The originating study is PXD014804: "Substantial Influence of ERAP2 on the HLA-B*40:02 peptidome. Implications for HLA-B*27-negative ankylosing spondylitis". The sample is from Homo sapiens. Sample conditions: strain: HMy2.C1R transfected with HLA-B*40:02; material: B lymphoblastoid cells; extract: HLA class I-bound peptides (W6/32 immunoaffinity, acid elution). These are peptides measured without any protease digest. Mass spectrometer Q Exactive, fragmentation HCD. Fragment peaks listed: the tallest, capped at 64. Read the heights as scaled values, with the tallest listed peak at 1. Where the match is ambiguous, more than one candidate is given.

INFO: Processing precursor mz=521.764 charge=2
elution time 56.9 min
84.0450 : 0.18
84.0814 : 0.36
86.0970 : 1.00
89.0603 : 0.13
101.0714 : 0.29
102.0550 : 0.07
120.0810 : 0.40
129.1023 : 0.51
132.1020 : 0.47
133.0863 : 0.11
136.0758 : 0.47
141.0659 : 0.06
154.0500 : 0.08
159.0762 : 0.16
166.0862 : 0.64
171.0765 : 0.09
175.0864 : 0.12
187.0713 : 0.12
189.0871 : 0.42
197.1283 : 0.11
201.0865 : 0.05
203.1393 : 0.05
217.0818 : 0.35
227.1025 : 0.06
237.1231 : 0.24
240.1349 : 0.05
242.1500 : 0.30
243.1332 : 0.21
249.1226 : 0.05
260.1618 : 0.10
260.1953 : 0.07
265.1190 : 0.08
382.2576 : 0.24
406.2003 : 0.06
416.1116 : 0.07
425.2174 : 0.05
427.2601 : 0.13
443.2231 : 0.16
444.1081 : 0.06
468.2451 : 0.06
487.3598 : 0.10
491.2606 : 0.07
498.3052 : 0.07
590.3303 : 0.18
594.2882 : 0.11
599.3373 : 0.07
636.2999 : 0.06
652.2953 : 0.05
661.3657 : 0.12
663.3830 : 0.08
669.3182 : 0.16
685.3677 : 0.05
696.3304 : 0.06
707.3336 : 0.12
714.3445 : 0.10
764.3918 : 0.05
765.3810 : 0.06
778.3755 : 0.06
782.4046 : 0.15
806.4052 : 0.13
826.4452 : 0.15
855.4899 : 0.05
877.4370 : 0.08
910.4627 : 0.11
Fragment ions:
* 166.09 = y1 +F
* 237.12 = y2 +A
* 663.38 = y7
* 826.45 = y8 +Y
* 217.08 = b2 +SE
* 636.30 = b6
* 707.33 = b7 +A
* 806.41 = b8 +V
* 877.44 = b9 +A
* 189.09 = a2
* 242.15 = AAV internal
* 84.05 = imm E-H2O
* 84.08 = imm K-NH3
* 102.06 = imm E
* 120.08 = imm F
* 136.08 = imm Y
Likeliest peptide: SEYGKAAVAF
Confidence: 99%
Elemental formula: C48H71N11O15
Theoretical neutral mass: 1041.5131 Da
Explained intensity: 39%
Bonds covered: 6 of 9
Protein match: Gamma-soluble NSF attachment protein (NAPG, Q99747)
Organism: Homo sapiens
Observed mass: 1041.513 Da
Order taken from the database: S1-E2, G4-A6